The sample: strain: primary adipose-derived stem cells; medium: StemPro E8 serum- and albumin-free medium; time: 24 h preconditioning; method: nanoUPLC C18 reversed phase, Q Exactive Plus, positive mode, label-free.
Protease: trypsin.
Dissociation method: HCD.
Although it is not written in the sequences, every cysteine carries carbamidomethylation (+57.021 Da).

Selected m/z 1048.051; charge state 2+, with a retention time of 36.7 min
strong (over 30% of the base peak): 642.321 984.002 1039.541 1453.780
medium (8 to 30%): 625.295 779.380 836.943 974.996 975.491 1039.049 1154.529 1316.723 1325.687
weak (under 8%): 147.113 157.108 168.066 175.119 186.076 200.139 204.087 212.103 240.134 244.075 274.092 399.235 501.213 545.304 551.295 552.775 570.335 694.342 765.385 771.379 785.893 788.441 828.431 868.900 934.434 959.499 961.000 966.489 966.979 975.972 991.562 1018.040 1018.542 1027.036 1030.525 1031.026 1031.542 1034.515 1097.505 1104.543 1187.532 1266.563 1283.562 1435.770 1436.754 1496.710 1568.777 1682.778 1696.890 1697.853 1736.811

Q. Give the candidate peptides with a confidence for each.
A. RLEAGDHPVELLARDFEK
Confidence in the match: 99%

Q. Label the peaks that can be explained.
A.
mz,ion
642.321,b6
1453.780,y12
1039.541,prec-NH3++
836.943,b15++
975.491,b9
1039.049,prec-H2O++
625.295,b6-NH3
974.996,b17++
1316.723,y11
779.380,b7
1104.543,b10
828.431,b15-NH3++
399.235,b3
991.562,y8
966.489,b17-NH3++
1436.754,y12-NH3
1435.770,y12-H2O
961.000,y17-H2O++
147.113,y1
552.775,b10++
765.385,y6

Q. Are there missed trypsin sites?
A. Yes; the enzyme missed 2, after R1 and R14.